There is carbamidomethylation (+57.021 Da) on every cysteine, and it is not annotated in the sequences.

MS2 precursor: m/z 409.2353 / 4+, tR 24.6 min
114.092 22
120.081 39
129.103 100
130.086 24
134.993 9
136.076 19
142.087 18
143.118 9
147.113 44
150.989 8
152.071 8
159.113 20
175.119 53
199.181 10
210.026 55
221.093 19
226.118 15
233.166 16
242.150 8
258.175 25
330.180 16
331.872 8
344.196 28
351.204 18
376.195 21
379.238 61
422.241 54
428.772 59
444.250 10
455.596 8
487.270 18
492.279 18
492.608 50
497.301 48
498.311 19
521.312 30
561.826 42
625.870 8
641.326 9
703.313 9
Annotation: 175.119 is y1 +R; 258.175 is y4^2 +ALR; 379.238 is y6^2 +IE; 428.772 is y7^2 +V; 497.301 is y8^2 +H; 331.872 is y8^3; 561.826 is y9^2 +E; 625.870 is y10^2 +K; 455.596 is y11^3 +N; 142.087 is b1 +[Formyl]-L; 641.326 is b5; 487.270 is b12^3; 498.311 is y4-NH3; 114.092 is a1; 242.150 is a2
Best candidate: [Formyl]-LQNKEHVIEALRR
Estimated confidence: 80%
Observed mass: 1632.912 Da

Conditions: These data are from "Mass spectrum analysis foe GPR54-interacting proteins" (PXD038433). This one is from Mus musculus. Sample details: strain: RAW264.7; material: macrophage cell line whole-cell lysate; time: 20 minutes; extract: anti-Gpr54 immunoprecipitation, on-bead tryptic digest. Enzymatic digestion was performed using trypsin. Recorded with HCD fragmentation (instrument: Q Exactive).